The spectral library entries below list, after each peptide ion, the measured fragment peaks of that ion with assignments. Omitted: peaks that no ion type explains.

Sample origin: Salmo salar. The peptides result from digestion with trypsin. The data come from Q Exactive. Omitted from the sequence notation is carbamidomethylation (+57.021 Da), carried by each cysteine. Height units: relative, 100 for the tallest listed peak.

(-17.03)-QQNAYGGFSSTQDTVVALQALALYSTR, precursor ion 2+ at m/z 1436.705
BEGIN PEAKS
425.177(100) "b4"
354.140(73) "b3"
1206.686(72) "y11"
526.264(60) "y4"
710.382(57) "y6"
639.344(54) "y5"
1305.742(52) "y12"
894.503(49) "y8"
1022.558(43) "y9"
363.197(39) "y3"
823.466(19) "y7"
1135.648(17) "y10"
1620.914(15) "y15"
588.243(14) "b5"
645.259(14) "b6"
175.119(8) "y1"
END PEAKS
Confidence in the match: firm, 99%

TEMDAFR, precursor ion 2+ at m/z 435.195
BEGIN PEAKS
639.292(100) "y5"
203.103(93) "a2"
393.224(92) "y3"
508.252(55) "y4"
231.097(36) "b2"
175.119(34) "y1"
305.161(18) "y2-17"
768.336(15) "y6"
318.112(12) "MDA internal"
322.188(12) "y2"
247.074(12) "MD internal"
750.324(7) "y6-18"
376.197(6) "y3-17"
491.225(6) "y4-17"
622.266(5) "y5-17"
621.281(2) "y5-18"
490.239(2) "y4-18"
END PEAKS
Confidence in the match: firm, 99%

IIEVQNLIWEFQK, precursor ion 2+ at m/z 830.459
BEGIN PEAKS
199.180(100) "a2"
227.175(69) "b2"
737.360(66) "y5"
422.239(39) "y3"
356.222(38) "b3"
850.447(32) "y6"
551.281(30) "y4"
258.144(20) "y2-17"
243.133(20) "IE internal"
1077.573(19) "y8"
1188.609(15) "y9-17"
316.129(14) "WE internal"
963.531(14) "y7"
159.091(14) "W immonium"
276.134(13) "FQ internal"
1433.735(13) "y11"
1205.631(11) "y9"
1304.700(11) "y10"
533.272(11) "y4-18"
720.341(8) "y5-17"
680.356(8) "b6-17"
697.384(8) "b6"
463.195(7) "WEF internal"
342.204(7) "IEV internal"
END PEAKS
Confidence in the match: firm, 99%